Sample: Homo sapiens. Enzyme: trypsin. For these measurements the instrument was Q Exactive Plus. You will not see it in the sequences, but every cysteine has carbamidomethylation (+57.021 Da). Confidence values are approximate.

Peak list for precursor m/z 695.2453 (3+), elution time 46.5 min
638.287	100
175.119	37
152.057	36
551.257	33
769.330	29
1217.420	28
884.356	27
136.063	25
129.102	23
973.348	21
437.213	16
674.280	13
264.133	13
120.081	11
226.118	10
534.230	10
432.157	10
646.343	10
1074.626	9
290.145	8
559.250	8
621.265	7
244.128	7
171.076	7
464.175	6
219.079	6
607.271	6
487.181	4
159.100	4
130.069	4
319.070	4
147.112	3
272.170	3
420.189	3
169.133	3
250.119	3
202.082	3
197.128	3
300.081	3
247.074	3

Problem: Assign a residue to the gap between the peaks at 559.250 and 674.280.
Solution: Spacing 115.030 -> aspartate (D), residue mass 115.027.

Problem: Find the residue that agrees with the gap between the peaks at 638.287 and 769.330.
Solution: gap=131.043; residue=methionine (M); residue mass=131.040

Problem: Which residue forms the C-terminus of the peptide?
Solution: Arginine, symbol R.

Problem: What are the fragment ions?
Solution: {"y1 +R": 175.12, "y2 +D": 290.15, "y3 +F": 437.21, "y4 +N": 551.26, "y5 +S": 638.29, "y6 +M": 769.33, "y7 +D": 884.36, "b2 +KD": 244.13, "b4 +WE": 559.25, "b5 +D": 674.28, "y3-NH3": 420.19, "y4-NH3": 534.23, "y5-NH3": 621.27, "b2-H2O": 226.12, "b8-H3PO4": 973.35, "b8-H3PO4²⁺": 487.18, "b10-H3PO4": 1217.42, "int. SN": 202.08, "int. MS": 219.08, "int. DM": 247.07, "int. SNFD": 464.18, "imm F": 120.08}

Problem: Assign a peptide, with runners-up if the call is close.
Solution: {"KDWEDDS[Phospho]DEDMSNFDR": "99%"}

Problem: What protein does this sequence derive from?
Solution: Prostaglandin E synthase 3 (PTGES3, Q15185), residues 107 to 122.

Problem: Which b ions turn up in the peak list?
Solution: b2, b4 and b5.